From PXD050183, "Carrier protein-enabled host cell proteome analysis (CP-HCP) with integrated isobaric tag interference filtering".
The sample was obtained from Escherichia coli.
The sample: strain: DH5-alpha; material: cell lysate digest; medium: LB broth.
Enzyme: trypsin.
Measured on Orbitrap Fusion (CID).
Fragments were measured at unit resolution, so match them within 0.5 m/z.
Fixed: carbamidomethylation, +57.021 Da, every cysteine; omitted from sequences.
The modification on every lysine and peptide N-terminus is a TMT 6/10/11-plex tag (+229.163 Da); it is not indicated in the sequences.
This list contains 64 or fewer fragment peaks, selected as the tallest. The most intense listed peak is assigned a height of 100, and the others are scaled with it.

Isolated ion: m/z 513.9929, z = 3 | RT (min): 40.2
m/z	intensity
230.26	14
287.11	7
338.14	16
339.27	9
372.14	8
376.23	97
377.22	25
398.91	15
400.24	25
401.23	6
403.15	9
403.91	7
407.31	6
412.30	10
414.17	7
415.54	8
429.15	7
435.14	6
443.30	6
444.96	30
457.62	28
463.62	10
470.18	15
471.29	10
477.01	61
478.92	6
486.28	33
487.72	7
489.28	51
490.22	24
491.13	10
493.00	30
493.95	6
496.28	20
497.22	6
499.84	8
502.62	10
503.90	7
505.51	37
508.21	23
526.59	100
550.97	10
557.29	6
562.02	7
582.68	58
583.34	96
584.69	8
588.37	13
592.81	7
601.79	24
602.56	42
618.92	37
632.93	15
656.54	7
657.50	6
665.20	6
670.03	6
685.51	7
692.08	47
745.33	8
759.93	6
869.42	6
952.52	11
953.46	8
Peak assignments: 376.23 = y1 +K; 489.28 = y2 +L; 588.37 = y3 +V; 412.30 = b6^2+; 952.52 = b7 +E; 477.01 = b7^2+; 526.59 = b8^2+ +V; 583.34 = b9^2+ +L; 508.21 = p-H2O^3+; 377.22 = y1 iso1; 953.46 = b7 iso1
Proposed sequence: PPQISAEVLK
Probability correct: 0.75
Observed mass: 1538.957 Da